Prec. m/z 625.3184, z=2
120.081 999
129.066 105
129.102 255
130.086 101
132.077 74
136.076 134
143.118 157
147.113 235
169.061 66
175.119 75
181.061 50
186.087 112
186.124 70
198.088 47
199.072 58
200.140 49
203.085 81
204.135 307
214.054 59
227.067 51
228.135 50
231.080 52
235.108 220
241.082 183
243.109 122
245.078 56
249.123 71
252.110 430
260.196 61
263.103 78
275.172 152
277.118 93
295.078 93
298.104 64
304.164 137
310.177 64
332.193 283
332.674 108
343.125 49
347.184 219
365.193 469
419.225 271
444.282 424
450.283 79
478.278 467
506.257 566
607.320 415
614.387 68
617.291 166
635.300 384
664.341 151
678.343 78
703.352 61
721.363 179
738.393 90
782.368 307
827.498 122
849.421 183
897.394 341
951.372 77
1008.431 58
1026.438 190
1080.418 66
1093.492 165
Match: M(ox)M(ox)QGGVGIPSIK
Confidence in the match: 0.90
Modified residues: oxidation on M1 and oxidation on M2; Formula: C52H92N14O17S2; Precursor error: +1.3 ppm; Share of listed intensity explained: 17%; Taxon: Homo sapiens; Neutral mass: 1248.622 Da; Residues whose order the peaks leave open: G4-V6, G7-I8, P9-S10
Interpreted peaks: 478.278 y10(2+); 444.282 y4; 129.102 y1-H2O; 147.113 y1; 827.498 y9; 130.086 y1-NH3; 295.078 b2; 614.387 y6; 260.196 y2; 231.080 b2-CH4SO

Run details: The sample was sourced from Homo sapiens. Sample details: strain: MOLM-14; material: cells; genotype: NRAS G12C; extract: multiplexed kinase inhibitor bead enrichment. Protease: trypsin. Fragmentation: HCD; instrument: Q Exactive HF.